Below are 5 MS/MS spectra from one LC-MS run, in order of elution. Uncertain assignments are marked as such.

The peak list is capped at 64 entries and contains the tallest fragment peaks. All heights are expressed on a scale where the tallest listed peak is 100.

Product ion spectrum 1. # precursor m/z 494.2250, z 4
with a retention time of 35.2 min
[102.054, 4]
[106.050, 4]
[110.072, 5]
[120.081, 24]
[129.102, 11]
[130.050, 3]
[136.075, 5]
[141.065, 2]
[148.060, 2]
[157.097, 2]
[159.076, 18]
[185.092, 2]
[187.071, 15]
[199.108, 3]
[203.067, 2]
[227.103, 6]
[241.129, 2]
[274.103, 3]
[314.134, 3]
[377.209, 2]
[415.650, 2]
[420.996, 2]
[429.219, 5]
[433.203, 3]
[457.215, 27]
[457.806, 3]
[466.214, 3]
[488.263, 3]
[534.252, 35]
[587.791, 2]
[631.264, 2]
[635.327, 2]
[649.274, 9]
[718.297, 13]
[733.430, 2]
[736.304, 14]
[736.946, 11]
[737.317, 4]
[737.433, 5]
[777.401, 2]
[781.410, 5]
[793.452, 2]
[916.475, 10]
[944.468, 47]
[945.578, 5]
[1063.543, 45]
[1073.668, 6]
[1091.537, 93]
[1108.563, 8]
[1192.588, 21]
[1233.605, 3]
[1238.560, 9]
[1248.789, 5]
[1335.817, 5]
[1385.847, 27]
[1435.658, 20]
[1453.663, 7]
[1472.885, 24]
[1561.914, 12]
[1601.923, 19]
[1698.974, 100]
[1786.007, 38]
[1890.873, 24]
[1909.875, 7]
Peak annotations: E immonium = 102.054 | F immonium = 120.081 | y(1)-H2O = 130.050 | Y immonium = 136.075 | y(1) = 148.060 | a(5) = 429.219 | y(3) = 433.203 | b(5) = 457.215 | internal PRAY = 488.263 | y(4) = 534.252 | y(5)-H2O = 631.264 | internal PRAYF = 635.327 | y(5) = 649.274 | y(6)-H2O = 718.297 | y(6) = 736.304 | b(8) = 781.410 | a(9) = 916.475 | b(9) = 944.468 | a(10) = 1063.543 | b(10) = 1091.537 | b(11) = 1238.560 | y(12)-CH4SO = 1453.663
Interpretation: GRGGEPRAYFM[Oxidation]SDTREE
Confidence: 0.99
Runners-up: -

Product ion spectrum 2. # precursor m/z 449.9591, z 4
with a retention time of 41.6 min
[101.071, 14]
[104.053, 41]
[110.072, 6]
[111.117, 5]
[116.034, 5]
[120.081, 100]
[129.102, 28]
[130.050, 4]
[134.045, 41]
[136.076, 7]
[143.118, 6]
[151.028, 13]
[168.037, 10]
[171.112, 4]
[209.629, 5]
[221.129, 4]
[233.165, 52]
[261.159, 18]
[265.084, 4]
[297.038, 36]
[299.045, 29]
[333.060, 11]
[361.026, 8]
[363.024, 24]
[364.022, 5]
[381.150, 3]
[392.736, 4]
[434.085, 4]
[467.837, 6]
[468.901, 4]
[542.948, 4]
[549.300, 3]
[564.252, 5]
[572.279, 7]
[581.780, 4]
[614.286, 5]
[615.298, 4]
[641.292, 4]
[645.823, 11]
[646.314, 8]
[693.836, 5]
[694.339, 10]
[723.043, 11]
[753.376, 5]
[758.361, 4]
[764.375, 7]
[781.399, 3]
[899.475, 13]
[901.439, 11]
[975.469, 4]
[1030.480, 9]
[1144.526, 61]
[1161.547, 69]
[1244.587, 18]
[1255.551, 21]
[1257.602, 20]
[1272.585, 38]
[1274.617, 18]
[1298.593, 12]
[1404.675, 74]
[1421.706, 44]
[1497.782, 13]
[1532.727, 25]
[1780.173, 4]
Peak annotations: Q immonium = 101.071 | M immonium = 104.053 | H immonium = 110.072 | y(1)-H2O = 116.034 | F immonium = 120.081 | y(1) = 134.045 | a(2) = 233.165 | b(2) = 261.159 | y(2) = 265.084 | internal GEGH = 381.150 | b(12)³⁺ = 468.901 | b(6) = 641.292 | b(11)²⁺ = 645.823 | b(12)-H2O²⁺ = 693.836 | b(12)-NH3²⁺ = 694.339 | b(13)-NH3²⁺ = 758.361 | b(12) = 1404.675 | b(13) = 1532.727
Interpretation: FLGEGHHRVQENQMD
Confidence: 0.90
Runners-up: -

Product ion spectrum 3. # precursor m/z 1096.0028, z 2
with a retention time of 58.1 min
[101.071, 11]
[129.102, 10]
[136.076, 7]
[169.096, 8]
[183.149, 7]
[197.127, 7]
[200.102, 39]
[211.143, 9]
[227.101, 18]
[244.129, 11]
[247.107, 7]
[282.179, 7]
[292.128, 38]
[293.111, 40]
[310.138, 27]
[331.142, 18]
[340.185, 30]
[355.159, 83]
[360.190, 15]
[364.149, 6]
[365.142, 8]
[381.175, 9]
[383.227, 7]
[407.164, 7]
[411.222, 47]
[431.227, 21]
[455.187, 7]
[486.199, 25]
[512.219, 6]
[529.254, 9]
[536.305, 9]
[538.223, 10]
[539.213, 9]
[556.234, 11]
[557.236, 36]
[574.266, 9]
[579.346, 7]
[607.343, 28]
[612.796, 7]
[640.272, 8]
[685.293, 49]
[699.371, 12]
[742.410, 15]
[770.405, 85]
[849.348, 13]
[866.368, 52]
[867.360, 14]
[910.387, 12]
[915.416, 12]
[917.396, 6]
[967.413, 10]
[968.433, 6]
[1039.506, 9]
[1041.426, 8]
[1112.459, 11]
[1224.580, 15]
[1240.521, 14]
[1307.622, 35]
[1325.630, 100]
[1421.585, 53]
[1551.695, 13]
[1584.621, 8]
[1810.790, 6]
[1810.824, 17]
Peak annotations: Q immonium = 101.071 | Y immonium = 136.076 | b(2) = 169.096 | internal PL-CO = 183.149 | internal PV = 197.127 | internal AQ = 200.102 | internal PL = 211.143 | internal EP = 227.101 | b(3) = 282.179 | y(2)-H2O = 292.128 | y(2)-NH3 = 293.111 | y(2) = 310.138 | internal QMA = 331.142 | internal PLE = 340.185 | internal PEQ = 355.159 | internal PVY = 360.190 | y(3)-NH3 = 364.149 | y(3) = 381.175 | a(4) = 383.227 | b(4) = 411.222 | internal PGDNA = 455.187 | internal PEQM = 486.199 | y(4) = 512.219 | internal PLEPV = 536.305 | internal PGDNAT = 556.234 | internal PEQMA = 557.236 | a(6) = 579.346 | b(6) = 607.343 | y(5) = 640.272 | internal PEQMAQ = 685.293 | internal PLEPVY = 699.371 | a(7) = 742.410 | b(7) = 770.405 | y(7)-NH3 = 849.348 | y(7) = 866.368 | y(8) = 967.413 | b(10) = 1039.506 | b(12) = 1224.580 | b(13)-H2O = 1307.622 | b(13) = 1325.630 | y(13) = 1421.585 | b(17) = 1810.824
Interpretation: APLEPVYPGDNATPEQMAQY
Confidence: 0.99
Runners-up: -

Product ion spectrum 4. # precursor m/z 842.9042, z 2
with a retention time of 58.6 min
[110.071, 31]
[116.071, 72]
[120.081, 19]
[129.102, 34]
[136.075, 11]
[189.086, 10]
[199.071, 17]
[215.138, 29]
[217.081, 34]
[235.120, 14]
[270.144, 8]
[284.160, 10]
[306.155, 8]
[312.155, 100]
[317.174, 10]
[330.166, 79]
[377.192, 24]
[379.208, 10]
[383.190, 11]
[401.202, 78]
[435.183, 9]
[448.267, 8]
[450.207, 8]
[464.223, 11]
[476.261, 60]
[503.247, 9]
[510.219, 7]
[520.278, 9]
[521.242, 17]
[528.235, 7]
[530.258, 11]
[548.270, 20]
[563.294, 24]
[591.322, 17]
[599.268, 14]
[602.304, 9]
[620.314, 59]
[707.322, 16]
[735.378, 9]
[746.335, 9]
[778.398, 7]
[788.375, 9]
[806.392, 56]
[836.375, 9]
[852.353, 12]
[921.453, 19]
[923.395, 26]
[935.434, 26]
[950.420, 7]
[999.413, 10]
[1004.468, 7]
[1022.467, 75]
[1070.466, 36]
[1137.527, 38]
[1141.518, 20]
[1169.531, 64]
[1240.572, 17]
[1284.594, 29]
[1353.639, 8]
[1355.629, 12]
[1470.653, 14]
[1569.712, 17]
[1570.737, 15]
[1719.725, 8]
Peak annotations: H immonium = 110.071 | y(1) = 116.071 | F immonium = 120.081 | a(2) = 189.086 | b(2)-H2O = 199.071 | y(2) = 215.138 | b(2) = 217.081 | internal PH = 235.120 | internal PHA = 306.155 | b(3)-H2O = 312.155 | b(3) = 330.166 | internal PHAA = 377.192 | internal HAAV = 379.208 | b(4)-H2O = 383.190 | b(4) = 401.202 | internal AFSE = 435.183 | internal PHAAV = 476.261 | b(5)-H2O = 530.258 | b(5) = 548.270 | y(6) = 591.322 | y(8) = 735.378 | b(7)-H2O = 746.335 | y(9) = 921.453 | b(8) = 950.420 | y(11) = 1137.527 | y(12) = 1284.594 | y(13) = 1355.629 | b(14) = 1470.653 | b(15) = 1569.712
Interpretation: DTLAFSEWGSPHAAVP
Confidence: 0.99
Runners-up: -

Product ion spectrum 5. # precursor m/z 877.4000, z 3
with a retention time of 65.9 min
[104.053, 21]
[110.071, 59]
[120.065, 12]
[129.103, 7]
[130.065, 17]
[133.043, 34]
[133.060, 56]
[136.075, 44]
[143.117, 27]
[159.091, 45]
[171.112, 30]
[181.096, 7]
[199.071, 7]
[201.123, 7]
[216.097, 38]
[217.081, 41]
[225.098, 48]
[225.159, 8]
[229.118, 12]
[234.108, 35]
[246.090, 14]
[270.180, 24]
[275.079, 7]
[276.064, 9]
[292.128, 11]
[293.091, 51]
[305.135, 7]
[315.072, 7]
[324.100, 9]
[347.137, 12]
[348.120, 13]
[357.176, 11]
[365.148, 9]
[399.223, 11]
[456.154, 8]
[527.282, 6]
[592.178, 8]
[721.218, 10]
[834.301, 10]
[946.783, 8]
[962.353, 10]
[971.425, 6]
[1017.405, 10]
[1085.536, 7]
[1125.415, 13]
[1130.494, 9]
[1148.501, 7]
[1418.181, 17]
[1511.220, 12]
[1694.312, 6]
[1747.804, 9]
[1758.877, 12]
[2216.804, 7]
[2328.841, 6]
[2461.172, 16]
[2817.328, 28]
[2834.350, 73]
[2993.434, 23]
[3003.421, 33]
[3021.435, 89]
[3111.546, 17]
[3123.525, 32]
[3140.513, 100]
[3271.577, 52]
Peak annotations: none made
Interpretation: no confident match

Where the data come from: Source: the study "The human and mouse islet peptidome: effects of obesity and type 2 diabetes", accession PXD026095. Species in the dataset: Homo sapiens and Mus musculus. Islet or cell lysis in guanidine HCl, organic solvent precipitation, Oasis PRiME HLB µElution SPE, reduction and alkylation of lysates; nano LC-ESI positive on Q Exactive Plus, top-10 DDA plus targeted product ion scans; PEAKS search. Protease digestion: not performed.